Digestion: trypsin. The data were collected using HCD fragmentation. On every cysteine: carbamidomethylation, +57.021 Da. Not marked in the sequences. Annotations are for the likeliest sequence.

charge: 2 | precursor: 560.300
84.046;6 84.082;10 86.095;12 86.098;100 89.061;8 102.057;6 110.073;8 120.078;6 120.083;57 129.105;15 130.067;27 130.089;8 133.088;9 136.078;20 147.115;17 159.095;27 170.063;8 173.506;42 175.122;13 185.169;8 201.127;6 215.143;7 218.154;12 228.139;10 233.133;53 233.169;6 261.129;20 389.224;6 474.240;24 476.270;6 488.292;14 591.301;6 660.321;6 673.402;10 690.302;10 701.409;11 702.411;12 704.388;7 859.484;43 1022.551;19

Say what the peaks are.
86.098 imm. L/I; 233.133 a2; 859.484 y7; 159.095 imm. W; 136.078 imm. Y; 261.129 b2; 1022.551 y8; 147.115 y1; 129.105 y1-H2O; 218.154 y2; 84.082 imm. K-NH3; 673.402 y6; 690.302 b5; 130.089 y1-NH3; 201.127 y2-NH3; 84.046 imm. Q-NH3

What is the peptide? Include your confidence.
{"PYWQDVIAK": 0.99}

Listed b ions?
b2 and b5.

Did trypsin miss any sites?
No missed sites.